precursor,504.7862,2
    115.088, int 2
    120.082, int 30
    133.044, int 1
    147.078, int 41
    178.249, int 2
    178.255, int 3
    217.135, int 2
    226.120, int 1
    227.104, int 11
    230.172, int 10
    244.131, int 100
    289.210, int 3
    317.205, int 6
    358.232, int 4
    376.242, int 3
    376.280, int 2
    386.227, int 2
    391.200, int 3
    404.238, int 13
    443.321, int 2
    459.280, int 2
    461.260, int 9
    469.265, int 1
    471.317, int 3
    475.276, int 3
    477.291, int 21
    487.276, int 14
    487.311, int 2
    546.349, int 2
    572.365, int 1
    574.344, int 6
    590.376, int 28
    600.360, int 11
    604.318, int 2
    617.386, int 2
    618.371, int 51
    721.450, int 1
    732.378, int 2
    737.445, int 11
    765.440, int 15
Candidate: [TMT6plex]-SSTIFPQ (98%)
PTMs: a TMT 6/10/11-plex tag on the N-terminus
Molecular formula: C43[13C]4H74N9[15N]O14
Precursor error: +8.7 ppm
Bonds covered: 5 of 6
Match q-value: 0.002
Protein's organism: Desulfitobacterium hafniense
Measured neutral mass: 1007.558 Da
Peptide ends: one end was not made by the enzyme
Residues whose order the peaks leave open: T3-I4
Annotation: {"y2": 244.131, "b4": 618.371, "y1": 147.078, "imm. F": 120.082, "a4": 590.376, "a3": 477.291, "b5": 765.440, "b3-H2O": 487.276, "b2": 404.238, "y2-NH3": 227.104, "a5": 737.445, "b4-H2O": 600.360, "intact tag": 230.172, "b1": 317.205, "a2": 376.242, "y3": 391.200, "a1": 289.210, "b2-H2O": 386.227, "y2-H2O": 226.120}

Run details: Source species: Desulfitobacterium hafniense DCB-2. The sample: strain: DCB-2; material: cells; extract: OFF-Gel peptide fraction; fraction: 03. Proteolysis: trypsin. Precursors were fragmented using HCD; instrument: Orbitrap Fusion Lumos.